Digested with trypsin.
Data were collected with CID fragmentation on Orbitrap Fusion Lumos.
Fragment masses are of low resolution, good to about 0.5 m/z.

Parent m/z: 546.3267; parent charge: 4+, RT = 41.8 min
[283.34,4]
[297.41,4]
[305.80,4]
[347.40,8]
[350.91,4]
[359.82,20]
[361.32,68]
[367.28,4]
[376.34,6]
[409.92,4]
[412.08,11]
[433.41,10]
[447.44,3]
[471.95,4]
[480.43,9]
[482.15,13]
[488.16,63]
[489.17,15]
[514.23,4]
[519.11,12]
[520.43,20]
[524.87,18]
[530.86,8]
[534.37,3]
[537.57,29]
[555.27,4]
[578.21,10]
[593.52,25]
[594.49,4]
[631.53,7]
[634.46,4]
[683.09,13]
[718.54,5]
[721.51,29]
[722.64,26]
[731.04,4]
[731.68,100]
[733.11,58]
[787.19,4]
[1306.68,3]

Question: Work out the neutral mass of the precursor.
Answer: Using (m/z − 1.00728) × 4, the mass is 2181.278 Da.

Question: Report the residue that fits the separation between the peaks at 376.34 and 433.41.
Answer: The interval measures 57.07 and matches glycine (G), residue mass 57.02.

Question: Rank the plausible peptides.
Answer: [TMT6plex]-HLLQPPPRPAQPTSGK[TMT6plex] (confident, 99%)

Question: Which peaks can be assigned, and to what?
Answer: [(731.68, "y12++"), (361.32, "b4++"), (488.16, "y12+++"), (733.11, "b11++"), (721.51, "b4"), (593.52, "b3"), (520.43, "y3"), (359.82, "y5++"), (482.15, "y12-H2O+++"), (683.09, "y11++"), (433.41, "y2"), (480.43, "b2"), (530.86, "y13+++"), (376.34, "y1"), (718.54, "y5"), (297.41, "b3++"), (409.92, "b5++"), (367.28, "b1"), (634.46, "y10++"), (594.49, "b3 13C")]

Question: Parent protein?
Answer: Integrator complex subunit 9 (INTS9, Q9NV88), residues 551 to 566.

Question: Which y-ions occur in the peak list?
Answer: y1, y2, y3, y5, y10, y11, y12 and y13.